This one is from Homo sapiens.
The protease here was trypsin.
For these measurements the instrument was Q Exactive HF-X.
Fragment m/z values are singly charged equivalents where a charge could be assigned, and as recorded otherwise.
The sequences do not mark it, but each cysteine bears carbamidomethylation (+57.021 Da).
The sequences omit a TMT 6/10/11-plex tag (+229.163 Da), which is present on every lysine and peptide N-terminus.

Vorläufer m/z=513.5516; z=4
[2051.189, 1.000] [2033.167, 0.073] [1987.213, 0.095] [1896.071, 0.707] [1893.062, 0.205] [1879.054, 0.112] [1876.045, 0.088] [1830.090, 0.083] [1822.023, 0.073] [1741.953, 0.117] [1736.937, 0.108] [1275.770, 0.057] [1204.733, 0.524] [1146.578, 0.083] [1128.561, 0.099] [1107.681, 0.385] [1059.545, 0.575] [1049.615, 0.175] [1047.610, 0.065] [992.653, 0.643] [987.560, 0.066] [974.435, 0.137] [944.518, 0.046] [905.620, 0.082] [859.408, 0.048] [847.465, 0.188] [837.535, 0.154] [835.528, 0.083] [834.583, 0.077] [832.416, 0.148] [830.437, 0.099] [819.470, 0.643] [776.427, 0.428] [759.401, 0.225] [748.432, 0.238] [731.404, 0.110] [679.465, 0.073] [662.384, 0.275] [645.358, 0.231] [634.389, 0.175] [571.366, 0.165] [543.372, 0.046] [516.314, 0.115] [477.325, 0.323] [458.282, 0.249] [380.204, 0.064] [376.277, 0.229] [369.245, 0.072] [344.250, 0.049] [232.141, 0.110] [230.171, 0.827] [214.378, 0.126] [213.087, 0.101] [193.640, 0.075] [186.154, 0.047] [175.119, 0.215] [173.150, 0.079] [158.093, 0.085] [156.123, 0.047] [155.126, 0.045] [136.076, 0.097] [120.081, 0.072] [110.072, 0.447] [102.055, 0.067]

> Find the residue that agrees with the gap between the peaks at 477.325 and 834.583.
The distance between the peaks is 357.258, which fits the residue mass of lysine (K) with a TMT 6/10/11-plex tag, 357.258.

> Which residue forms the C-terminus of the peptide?
Residue: lysine (K).

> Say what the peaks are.
precursor (2051.189), whole tag (230.171), a5 (819.470), y5 (992.653), b7 (1059.545), y7 (1204.733), b4 (776.427), y6 (1107.681), y2 (477.325), b3 (662.384), a4 (748.432), b3-NH3 (645.358), y1 (376.277), b4-NH3 (759.401), b5 (847.465), a3 (634.389), b2-NH3 (516.314), int(PD) (213.087), b5-NH3 (830.437), b8-H2O (1128.561), b8 (1146.578), y4 (905.620), y3 (834.583), b1 2+ (193.640), imm(F) (120.081), imm(E) (102.055), b4-NH3 2+ (380.204), y8 (1275.770), b6 (944.518)

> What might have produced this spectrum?
RFENAPDSAKTK (99%)